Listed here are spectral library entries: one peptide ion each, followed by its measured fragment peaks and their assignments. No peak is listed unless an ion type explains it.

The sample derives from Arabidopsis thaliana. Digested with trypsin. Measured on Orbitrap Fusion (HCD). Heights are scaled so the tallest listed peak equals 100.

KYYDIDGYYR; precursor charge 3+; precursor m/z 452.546
```text
558.2689: 100 "y4"
570.2577: 83 "b4"
136.0755: 81 "Imm-Y"
338.1830: 81 "y2"
673.2957: 57 "y5"
655.2864: 39 "y5-H2O"
175.1189: 30 "y1"
321.1563: 27 "y2-NH3"
501.2466: 22 "y3"
455.2301: 18 "b3"
442.1619: 13 "internal-YYD"
683.3406: 12 "b5"
299.1396: 10 "internal-YY-CO"
437.2195: 10 "b3-H2O"
201.1234: 9 "internal-DI-CO"
292.1661: 9 "b2"
552.2471: 9 "b4-H2O"
553.2336: 8 "b4-NH3"
158.0922: 8 "y1-NH3"
274.1555: 7 "b2-H2O"
542.2608: 6 "a4"
264.1709: 5 "a2"
327.1345: 5 "internal-YY"
275.1398: 5 "b2-NH3"
229.1185: 4 "internal-DI"
279.0980: 4 "internal-YD"
336.1195: 4 "internal-DGY"
541.2434: 4 "y4-NH3"
251.1268: 4 "y3 2+"
427.2347: 3 "a3"
484.2205: 3 "y3-NH3"
```
Probability: 99%